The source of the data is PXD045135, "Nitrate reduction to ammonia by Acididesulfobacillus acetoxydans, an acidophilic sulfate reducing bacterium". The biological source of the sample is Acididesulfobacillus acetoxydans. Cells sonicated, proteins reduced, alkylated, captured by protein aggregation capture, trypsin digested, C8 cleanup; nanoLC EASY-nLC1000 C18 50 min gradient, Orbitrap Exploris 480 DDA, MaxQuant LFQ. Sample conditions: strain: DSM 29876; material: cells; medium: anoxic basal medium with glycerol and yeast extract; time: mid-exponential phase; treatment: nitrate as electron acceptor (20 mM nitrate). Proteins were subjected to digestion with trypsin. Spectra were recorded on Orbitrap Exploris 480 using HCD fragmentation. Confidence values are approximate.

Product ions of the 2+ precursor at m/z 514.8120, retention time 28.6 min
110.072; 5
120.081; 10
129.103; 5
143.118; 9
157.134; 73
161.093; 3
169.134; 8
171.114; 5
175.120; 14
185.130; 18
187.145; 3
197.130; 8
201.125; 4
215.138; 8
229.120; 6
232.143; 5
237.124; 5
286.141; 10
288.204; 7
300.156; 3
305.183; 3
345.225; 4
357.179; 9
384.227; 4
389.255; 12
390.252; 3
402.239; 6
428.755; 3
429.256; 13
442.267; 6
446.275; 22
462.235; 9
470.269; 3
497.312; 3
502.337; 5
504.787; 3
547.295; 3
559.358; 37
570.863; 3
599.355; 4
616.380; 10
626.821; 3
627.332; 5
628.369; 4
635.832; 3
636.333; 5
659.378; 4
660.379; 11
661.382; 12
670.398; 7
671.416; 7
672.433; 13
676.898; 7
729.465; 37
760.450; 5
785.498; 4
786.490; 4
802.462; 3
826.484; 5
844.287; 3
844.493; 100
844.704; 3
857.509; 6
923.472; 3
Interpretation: AIDGLLTIGR (99%)
Modifications: none | Error: +6.7 ppm | Explained intensity: 62% | Cleavages seen: 8 of 9 | Protein match: Flagellum-specific ATP synthase (DEACI_0267, A0A8S0Y4I3) | Observed mass: 1027.609 Da | Order taken from the database: A1-I2
Matched peaks: 143.118 is internal-GL-CO | 157.134 is a2 | 171.114 is internal-GL | 175.120 is y1 | 185.130 is b2 | 187.145 is internal-LT-CO | 197.130 is internal-LT-H2O | 201.125 is internal-ID-CO | 215.138 is internal-LT | 229.120 is internal-ID | 232.143 is y2 | 286.141 is internal-IDG | 300.156 is b3 | 345.225 is y3 | 357.179 is b4 | 442.267 is a5 | 446.275 is y4 | 470.269 is b5 | 559.358 is y5 | 729.465 is y7 | 826.484 is y8-H2O | 844.493 is y8